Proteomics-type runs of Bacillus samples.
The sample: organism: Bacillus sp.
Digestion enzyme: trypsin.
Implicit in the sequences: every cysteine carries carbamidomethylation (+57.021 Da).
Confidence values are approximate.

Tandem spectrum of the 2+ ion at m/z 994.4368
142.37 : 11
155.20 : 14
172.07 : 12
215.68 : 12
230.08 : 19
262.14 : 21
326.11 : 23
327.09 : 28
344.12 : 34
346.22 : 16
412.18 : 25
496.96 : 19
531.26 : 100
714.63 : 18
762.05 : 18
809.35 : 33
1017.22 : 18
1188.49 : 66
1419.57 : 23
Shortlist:
1. NGGDILTESYEYDANGNR (90%)
Elemental formula: C82H122N24O34
Theoretical neutral mass: 1986.8555 Da
Precursor mass error: +1.8 ppm
Bond coverage: 5 of 17
Measured neutral mass: 1986.859 Da
Residues whose order the peaks leave open: N1-G2, G3-D4, I5-E8, S9-E11, Y12-D13, A14-R18
Peak identities:
142.37 : 11 "none"
155.20 : 14 "none"
172.07 : 12 "b2+"
215.68 : 12 "none"
230.08 : 19 "int. GGD"
262.14 : 21 "none"
326.11 : 23 "b4-H2O+"
327.09 : 28 "b4-NH3+"
344.12 : 34 "b4+"
346.22 : 16 "none"
412.18 : 25 "none"
496.96 : 19 "none"
531.26 : 100 "y5+"
714.63 : 18 "none"
762.05 : 18 "none"
809.35 : 33 "y7+"
1017.22 : 18 "none"
1188.49 : 66 "y10+"
1419.57 : 23 "none"